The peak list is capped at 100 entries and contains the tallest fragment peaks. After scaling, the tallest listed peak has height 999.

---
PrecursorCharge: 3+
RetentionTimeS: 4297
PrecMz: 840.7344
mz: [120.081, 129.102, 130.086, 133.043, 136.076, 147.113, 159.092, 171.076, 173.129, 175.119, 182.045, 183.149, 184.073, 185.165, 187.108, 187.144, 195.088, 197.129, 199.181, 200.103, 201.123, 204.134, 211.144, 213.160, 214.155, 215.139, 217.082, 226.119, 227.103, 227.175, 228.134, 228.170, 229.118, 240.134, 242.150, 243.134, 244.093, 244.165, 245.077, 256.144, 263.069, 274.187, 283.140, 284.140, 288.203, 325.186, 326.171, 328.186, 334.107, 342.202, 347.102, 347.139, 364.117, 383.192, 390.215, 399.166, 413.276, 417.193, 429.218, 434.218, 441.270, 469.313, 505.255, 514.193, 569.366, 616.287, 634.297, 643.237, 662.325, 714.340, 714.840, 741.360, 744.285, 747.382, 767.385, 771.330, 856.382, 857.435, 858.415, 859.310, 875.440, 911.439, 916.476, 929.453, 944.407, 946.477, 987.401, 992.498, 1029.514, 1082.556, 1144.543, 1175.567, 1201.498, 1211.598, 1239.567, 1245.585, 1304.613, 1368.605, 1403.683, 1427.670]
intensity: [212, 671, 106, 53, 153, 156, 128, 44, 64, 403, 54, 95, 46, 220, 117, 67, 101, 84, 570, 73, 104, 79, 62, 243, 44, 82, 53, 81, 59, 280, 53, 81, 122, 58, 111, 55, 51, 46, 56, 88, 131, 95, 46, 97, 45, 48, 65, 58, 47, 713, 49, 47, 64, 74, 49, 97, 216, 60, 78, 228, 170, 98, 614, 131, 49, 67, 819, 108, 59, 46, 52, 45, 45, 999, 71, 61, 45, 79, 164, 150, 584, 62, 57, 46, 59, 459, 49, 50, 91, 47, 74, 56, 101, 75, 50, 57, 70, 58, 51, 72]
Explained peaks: y1+ +R 175.119, y2+ +V 274.187, y3+ +C(+57.02) 434.218, y4+ +A 505.255, y5+ +E 634.297, y6+ +L 747.382, y7+ +Q 875.440, y8+ +A 946.477, b2+ +LL 227.175, b3+ +D 342.202, b4+ +V 441.270, b5+ +K 569.366, b9+ 1082.556, b10+ +E 1211.598, b12+ +TD 1427.670, b12++ 714.340, y3-NH3+ 417.193, y5-H2O+ 616.287, y7-H2O+ 857.435, y7-NH3+ 858.415, y7-H2O++ 429.218, y8-NH3+ 929.453, y9-CH4SO+ 1029.514, y10-CH4SO+ 1144.543, y11-CH4SO+ 1245.585, a2+ 199.181, a4+ 413.276, int(AQ) 200.103, int(LD-CO) 201.123, int(QL-CO) 214.155, int(LE-CO) 215.139, int(TD) 217.082, int(VK) 228.170, int(LD) 229.118, int(QL) 242.150, int(LE) 243.134, int(DE) 245.077, int(PW-CO) 256.144, int(DM(+15.99)) 263.069, int(PW) 284.140, int(LDV) 328.186, int(DM(+15.99)A) 334.107, int(M(+15.99)AQ) 347.139, int(TDM(+15.99)) 364.117, int(PWD) 399.166, int(PWDD) 514.193, int(PWDDE) 643.237, int(PWDDET) 744.285, imm(C(cam)) 133.043, imm(W) 159.092, b12++ iso1 714.840
Sequence: LLDVKPWDDETDM(+15.99)AQLEAC(+57.02)VR
Confidence: 99%
Theoretical neutral mass: 2519.1672 Da | Precursor error: +5.6 ppm | Explained intensity: 67% | Bond coverage: 15 of 20 | From protein: Elongation factor 1-delta (EEF1D, P29692) | Taxon: Homo sapiens | Stretches of unproven order: P6-D9, T11-D12

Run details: Sample: Homo sapiens. Conditions of this sample: clinical group: histologically normal; time: fetal; material: liver; extract: basic reversed-phase peptide fractionation; method: basic reversed-phase fractionation, LTQ Orbitrap Elite; fraction: 35. Fragmentation = HCD.